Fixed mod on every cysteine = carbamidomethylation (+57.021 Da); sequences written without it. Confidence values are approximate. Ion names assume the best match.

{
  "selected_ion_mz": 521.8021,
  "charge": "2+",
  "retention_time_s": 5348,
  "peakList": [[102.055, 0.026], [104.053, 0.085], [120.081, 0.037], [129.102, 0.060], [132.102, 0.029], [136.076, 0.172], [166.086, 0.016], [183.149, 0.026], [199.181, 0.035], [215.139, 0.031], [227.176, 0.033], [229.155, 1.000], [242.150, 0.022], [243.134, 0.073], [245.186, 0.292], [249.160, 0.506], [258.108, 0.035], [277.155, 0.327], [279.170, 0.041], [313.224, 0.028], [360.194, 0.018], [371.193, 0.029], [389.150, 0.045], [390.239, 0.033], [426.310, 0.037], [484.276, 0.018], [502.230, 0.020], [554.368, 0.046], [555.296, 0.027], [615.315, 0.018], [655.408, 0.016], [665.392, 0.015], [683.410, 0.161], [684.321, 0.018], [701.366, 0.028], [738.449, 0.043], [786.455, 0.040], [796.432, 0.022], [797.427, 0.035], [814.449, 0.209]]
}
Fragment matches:
y1	132.102
y2	229.155
y3	360.194
b3	313.224
b4	426.310
b5	554.368
b6	683.410
b7	814.449
b6-H2O	665.392
b7-H2O	796.432
b7-NH3	797.427
a7	786.455
internal LL-CO	199.181
internal LL	227.176
internal LQ	242.150
internal QE	258.108
internal LQE	371.193
internal QEM	389.150
internal LLQE	484.276
internal LQEM	502.230
immonium E	102.055
immonium M	104.053
Peptide call: KALLQEMPL - very high
Modified residues: none
Precursor mass error: +0.4 ppm
Explained intensity: 53%
Cleavages seen: 6 of 8
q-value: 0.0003
Protein match: RNA-binding protein RO60 (RO60, P10155)
Position in protein: 270-278
Protein's organism: Homo sapiens

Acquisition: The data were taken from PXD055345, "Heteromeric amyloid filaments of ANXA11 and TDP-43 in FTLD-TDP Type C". Source species: Homo sapiens. Recorded for this sample: material: prefrontal cortex, sarkosyl-insoluble filament extract; clinical group: FTLD-TDP type C; extract: sarkosyl-insoluble, chymotrypsin digest; fraction: 3. For digestion, chymotrypsin was used. For these measurements the instrument was Q Exactive Plus and fragmentation was done by HCD.